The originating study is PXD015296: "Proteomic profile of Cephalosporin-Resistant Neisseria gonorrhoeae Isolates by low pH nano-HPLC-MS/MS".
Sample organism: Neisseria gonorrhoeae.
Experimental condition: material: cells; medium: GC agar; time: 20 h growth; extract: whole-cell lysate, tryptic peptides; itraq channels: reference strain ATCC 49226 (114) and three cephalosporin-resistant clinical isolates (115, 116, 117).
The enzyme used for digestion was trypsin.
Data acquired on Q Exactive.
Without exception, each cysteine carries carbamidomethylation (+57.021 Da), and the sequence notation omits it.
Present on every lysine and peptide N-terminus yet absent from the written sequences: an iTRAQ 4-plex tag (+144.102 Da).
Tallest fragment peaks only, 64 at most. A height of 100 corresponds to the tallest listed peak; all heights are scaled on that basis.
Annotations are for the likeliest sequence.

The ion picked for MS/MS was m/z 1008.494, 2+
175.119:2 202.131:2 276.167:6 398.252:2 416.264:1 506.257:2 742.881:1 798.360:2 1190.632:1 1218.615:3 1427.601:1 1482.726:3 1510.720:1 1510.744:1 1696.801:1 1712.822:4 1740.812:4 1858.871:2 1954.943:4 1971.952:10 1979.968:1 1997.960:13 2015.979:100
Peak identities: y1 +R 175.119, y2 +T 276.167, y4 +TE 506.257, y6 +YE 798.360, b1 +G 202.131, b3 +IT 416.264, b10 1218.615, b12 +YE 1510.720, b14 +TE 1740.812, b3-H2O 398.252, a10 1190.632, a12 1482.726, a14 1712.822, p 2015.979
Candidates:
#1 GITINTSHVEYETETR with a sodium ion in place of a proton (+21.982 Da) (unlocalised) (low, 40%)
Measured neutral mass: 2014.973 Da